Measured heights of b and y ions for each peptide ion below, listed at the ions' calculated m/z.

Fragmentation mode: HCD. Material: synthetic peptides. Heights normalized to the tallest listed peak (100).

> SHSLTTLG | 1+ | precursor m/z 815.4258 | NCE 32
225.098, 100 b2
312.130, 73 b3
425.214, 19 b4
526.262, 21 b5
627.310, 19 b6
740.394, 18 b7

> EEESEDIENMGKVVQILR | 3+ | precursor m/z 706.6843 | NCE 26
175.119, 5 y1
259.092, 14 b2
288.203, 3 y2
388.135, 4 b3
401.287, 4 y3
428.292, 2 y7(2+)
456.803, 7 y8(2+)
522.323, 8 y9(2+)
529.346, 14 y4
579.345, 17 y10(2+)
628.414, 13 y5
643.866, 56 y11(2+)
700.408, 37 y12(2+)
727.482, 13 y6
757.922, 100 y13(2+)
822.443, 49 y14(2+)
865.959, 83 y15(2+)
912.599, 7 y8
930.480, 62 y16(2+)
995.002, 2 y17(2+)
1157.682, 4 y10

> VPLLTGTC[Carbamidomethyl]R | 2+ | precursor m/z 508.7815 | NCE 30
175.119, 2 y1
197.128, 26 b2
310.213, 14 b3
354.179, 1 y6(2+)
423.297, 6 b4
436.197, 3 y3
459.247, 100 y8(2+)
493.219, 26 y4
524.344, 2 b5
594.266, 78 y5
707.350, 86 y6
820.435, 57 y7
917.487, 20 y8

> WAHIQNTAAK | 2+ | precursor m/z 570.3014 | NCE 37
147.113, 64 y1
218.150, 57 y2
258.124, 7 b2
289.187, 20 y3
375.688, 3 b6(2+)
390.235, 17 y4
395.183, 100 b3
426.212, 7 b7(2+)
441.743, 97 y8(2+)
477.262, 20 y9(2+)
504.278, 23 y5
508.267, 15 b4
632.336, 59 y6
636.325, 11 b5
745.420, 83 y7
750.368, 12 b6
851.416, 10 b7
882.479, 29 y8
922.453, 6 b8
953.516, 12 y9
993.490, 1 b9

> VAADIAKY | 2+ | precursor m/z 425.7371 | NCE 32
171.113, 100 b2
182.081, 23 y1
242.150, 7 b3
310.176, 97 y2
357.177, 11 b4
381.213, 55 y3
494.297, 28 y4
609.324, 22 y5
680.361, 49 y6
751.398, 48 y7

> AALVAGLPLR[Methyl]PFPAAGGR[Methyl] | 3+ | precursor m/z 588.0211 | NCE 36
143.081, 8 b2
189.135, 4 y1
256.166, 25 b3
355.234, 5 b4
478.775, 2 y9(2+)
542.305, 4 y6
583.843, 29 y11(2+)
640.385, 6 y12(2+)
668.896, 57 y13(2+)
689.373, 1 y7
704.415, 100 y14(2+)
753.949, 42 y15(2+)
786.426, 27 y8
810.491, 6 y16(2+)

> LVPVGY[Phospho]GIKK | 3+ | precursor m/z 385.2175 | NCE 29
147.113, 19 y1
213.160, 28 b2
275.208, 18 y2
344.675, 2 y5(2+)
373.186, 23 y6(2+)
388.292, 1 y3
422.720, 22 y7(2+)
445.313, 9 y4
471.246, 54 y8(2+)
688.343, 6 y5
745.364, 100 y6
844.433, 45 y7

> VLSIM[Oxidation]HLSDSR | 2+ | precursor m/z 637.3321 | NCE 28
175.119, 4 y1
213.160, 23 b2
262.151, 100 y2
300.192, 19 b3
357.680, 4 y6(2+)
377.178, 4 y3
413.276, 2 b4
431.198, 14 y7(2+)
464.210, 20 y4
487.740, 13 y8(2+)
531.256, 75 y9(2+)
560.311, 2 b5
577.294, 19 y5
587.798, 31 y10(2+)
697.370, 6 b6
714.353, 33 y6
810.454, 5 b7
861.388, 22 y7
897.486, 1 b8
974.472, 6 y8
1012.513, 19 b9
1061.504, 25 y9
1174.589, 1 y10

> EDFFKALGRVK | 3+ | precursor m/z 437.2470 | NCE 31
147.113, 5 y1
230.156, 4 y4(2+)
245.077, 8 b2
246.181, 2 y2
286.698, 13 y5(2+)
322.216, 18 y6(2+)
386.264, 55 y7(2+)
392.145, 2 b3
402.282, 3 y3
459.304, 100 y4
459.798, 52 y8(2+)
532.780, 1 b9(2+)
533.332, 33 y9(2+)
572.388, 47 y5
582.314, 8 b10(2+)
590.846, 22 y10(2+)
643.425, 71 y6
738.346, 1 b6
771.520, 12 y7
918.588, 2 y8

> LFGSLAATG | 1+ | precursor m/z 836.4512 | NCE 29
261.160, 18 b2
405.213, 37 b4
432.245, 19 y5
518.297, 47 b5
589.334, 100 b6
660.372, 68 b7
723.367, 17 y8
761.419, 33 b8